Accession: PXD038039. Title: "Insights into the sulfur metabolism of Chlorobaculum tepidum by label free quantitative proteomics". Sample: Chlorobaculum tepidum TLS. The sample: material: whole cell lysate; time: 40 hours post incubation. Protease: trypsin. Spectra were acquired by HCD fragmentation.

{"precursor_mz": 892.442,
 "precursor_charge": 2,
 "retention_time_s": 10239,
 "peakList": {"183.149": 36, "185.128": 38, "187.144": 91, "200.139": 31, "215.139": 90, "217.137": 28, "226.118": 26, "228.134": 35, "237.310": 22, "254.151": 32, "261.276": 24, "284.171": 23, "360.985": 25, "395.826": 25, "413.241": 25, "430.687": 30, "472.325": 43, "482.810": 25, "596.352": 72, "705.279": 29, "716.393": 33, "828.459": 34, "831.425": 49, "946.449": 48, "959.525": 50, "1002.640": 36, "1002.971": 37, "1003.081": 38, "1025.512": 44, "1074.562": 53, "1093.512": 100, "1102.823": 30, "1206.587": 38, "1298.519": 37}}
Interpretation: TLAEYLFDDEDALIR
Match probability: 0.99
Calculated mass: 1782.8676 Da
Matched intensity: 35%
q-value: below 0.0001
Source protein: Probable chaperone protein ClpB 1 (clpB1, Q8KG79)
Protein positions: 190-204
Stretches of unproven order: T1-L2, A3-L6, E10-D11, A12-R15
Annotated peaks: y9 (1093.512), a2 (187.144), b2 (215.139), y7 (831.425), y8 (946.449), y4 (472.325), y6 (716.393), DALI internal (413.241)